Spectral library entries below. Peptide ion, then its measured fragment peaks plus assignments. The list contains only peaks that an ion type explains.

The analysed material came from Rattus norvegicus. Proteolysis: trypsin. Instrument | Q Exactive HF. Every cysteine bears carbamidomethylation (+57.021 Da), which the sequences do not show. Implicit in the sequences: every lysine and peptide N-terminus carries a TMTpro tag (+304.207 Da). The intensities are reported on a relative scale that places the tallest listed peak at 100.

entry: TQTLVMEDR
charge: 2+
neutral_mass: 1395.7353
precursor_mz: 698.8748
mz_values: [1396.74, 1222.62, 1107.60, 991.49, 978.56, 974.46, 863.43, 847.52, 819.53, 762.38, 748.45, 730.44, 720.46, 689.87, 649.30, 635.37, 617.36, 550.23, 534.32, 533.20, 419.19, 406.26, 305.21, 290.15, 273.12, 175.12, 158.09, 112.09]
intensity_values: [100.0, 5.4, 3.1, 5.6, 3.4, 1.3, 4.3, 10.8, 1.3, 3.2, 12.8, 1.5, 1.8, 2.6, 2.6, 8.5, 1.9, 3.3, 3.2, 1.8, 1.3, 4.2, 4.5, 13.3, 2.7, 28.9, 3.0, 1.9]
ion: ["p", "b8", "b7", "y8", "b6", "y8-NH3", "y7", "b5", "a5", "y6", "b4", "b4-H2O", "a4", "p-H2O++", "y5", "b3", "b3-H2O", "y4", "b2", "y4-NH3", "y3", "b1", "intact tag", "y2", "y2-NH3", "y1", "y1-NH3", "imm. R-NH3"]
Confidence: secure

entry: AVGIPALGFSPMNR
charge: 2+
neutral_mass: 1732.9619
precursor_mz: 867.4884
mz_values: [1733.97, 1358.73, 1259.66, 1217.72, 1202.64, 1130.69, 1089.55, 1072.52, 1071.54, 992.50, 983.62, 926.60, 921.46, 858.48, 813.52, 808.38, 751.35, 645.43, 617.43, 604.29, 587.26, 573.30, 532.34, 517.25, 500.23, 475.32, 447.32, 376.25, 348.26, 339.20, 305.21, 272.14, 175.12, 120.08]
intensity_values: [100.0, 14.3, 19.0, 2.1, 4.1, 1.5, 56.4, 6.2, 1.2, 2.4, 2.0, 2.5, 3.4, 1.6, 3.9, 6.2, 1.6, 26.3, 10.4, 2.6, 1.9, 1.9, 21.8, 5.3, 5.6, 9.8, 1.9, 17.6, 5.7, 1.1, 4.9, 2.0, 6.0, 7.3]
ion: ["p", "y13", "y12", "b10", "y11", "b9", "y10", "y10-NH3", "y10-H2O", "y9", "b8", "b7", "y8", "p-H2O++", "b6", "y7", "y6", "b4", "a4", "y5", "y5-NH3", "internal PALGFS", "b3", "y4", "y4-NH3", "b2", "a2", "b1", "a1", "internal GIPA", "intact tag", "y2-NH3", "y1", "imm. F"]
Confidence: secure